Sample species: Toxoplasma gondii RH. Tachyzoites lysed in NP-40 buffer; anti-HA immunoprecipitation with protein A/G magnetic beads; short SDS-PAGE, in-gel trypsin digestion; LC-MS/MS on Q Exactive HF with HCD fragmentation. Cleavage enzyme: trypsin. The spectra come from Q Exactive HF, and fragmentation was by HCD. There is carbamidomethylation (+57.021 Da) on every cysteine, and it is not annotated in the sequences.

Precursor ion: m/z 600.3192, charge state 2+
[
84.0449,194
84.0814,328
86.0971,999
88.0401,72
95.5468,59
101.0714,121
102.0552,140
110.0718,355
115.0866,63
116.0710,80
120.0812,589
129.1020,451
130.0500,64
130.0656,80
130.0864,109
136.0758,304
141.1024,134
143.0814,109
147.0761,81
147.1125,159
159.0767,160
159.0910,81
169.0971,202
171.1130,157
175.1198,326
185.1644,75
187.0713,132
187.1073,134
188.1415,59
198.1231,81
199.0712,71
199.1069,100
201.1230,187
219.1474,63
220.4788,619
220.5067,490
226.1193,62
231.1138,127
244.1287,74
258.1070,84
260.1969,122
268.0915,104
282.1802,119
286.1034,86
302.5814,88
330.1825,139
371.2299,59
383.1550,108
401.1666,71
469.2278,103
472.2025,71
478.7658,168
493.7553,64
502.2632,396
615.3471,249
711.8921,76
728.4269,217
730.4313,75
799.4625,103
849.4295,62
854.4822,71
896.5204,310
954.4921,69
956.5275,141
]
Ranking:
1. [Formyl]-TSSPALLPTER | leaning
2. TS[Formyl]SPALLPTER | doubtful
3. T[Formyl]SSPALLPTER | doubtful
Measured neutral mass: 1198.624 Da
Fragment ions, assuming the first:
84.0449  imm. E-H2O
86.0971  imm. L/I
102.0552  a1
130.0500  b1
175.1198  y1
199.0712  b2-H2O
282.1802  int(PAL)
286.1034  b3-H2O
383.1550  b4-H2O
401.1666  b4
472.2025  b5
502.2632  y4
615.3471  y5
728.4269  y6
799.4625  y7
896.5204  y8